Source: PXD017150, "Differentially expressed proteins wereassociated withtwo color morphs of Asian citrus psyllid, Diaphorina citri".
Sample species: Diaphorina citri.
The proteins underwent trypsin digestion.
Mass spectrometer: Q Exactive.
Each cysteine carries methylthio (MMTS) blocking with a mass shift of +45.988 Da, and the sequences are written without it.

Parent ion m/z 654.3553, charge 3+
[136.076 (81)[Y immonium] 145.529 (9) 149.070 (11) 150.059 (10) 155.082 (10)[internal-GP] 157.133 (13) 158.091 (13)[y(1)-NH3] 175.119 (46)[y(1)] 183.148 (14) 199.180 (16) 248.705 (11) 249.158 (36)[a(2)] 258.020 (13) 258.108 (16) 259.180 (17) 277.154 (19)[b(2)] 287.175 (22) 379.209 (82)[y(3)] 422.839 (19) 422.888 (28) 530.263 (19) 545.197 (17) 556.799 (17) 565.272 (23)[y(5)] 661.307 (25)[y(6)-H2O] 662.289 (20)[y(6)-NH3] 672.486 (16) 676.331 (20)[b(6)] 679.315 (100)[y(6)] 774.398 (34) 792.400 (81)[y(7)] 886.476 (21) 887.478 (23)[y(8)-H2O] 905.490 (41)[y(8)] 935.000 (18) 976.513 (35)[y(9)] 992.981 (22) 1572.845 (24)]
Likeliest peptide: YLNDIGPLVAIINADGFR
Conf.: 0.99
Other candidates: nothing close
Modifications: none | Theoretical neutral mass: 1960.0418 Da | Error: +1.2 ppm | Explained intensity: 63% | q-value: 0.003 | From protein: Ervatamin-C-like (LOC103515421, A0A1S3DBH8) | Residues: 267-284 | Neutral mass: 1960.044 Da | Order taken from the database: Y1-L2, N3-G6, P7-V9, A14-D15, G16-F17